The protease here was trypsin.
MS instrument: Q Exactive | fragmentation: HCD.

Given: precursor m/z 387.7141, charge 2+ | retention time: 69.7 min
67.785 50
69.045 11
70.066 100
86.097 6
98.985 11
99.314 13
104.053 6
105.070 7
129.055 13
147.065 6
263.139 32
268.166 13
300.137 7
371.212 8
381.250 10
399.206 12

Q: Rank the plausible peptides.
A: MPAVLPF
Estimated probability: 95%

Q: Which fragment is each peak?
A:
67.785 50 n/a
69.045 11 n/a
70.066 100 immonium P
86.097 6 immonium L/I
98.985 11 n/a
99.314 13 n/a
104.053 6 immonium M
105.070 7 n/a
129.055 13 n/a
147.065 6 n/a
263.139 32 y2
268.166 13 internal PAV
300.137 7 b3
371.212 8 a4
381.250 10 internal PAVL
399.206 12 b4

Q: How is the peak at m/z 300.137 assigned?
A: m/z 300.137 = b3; the first 3 residues (MPA), charge 1+.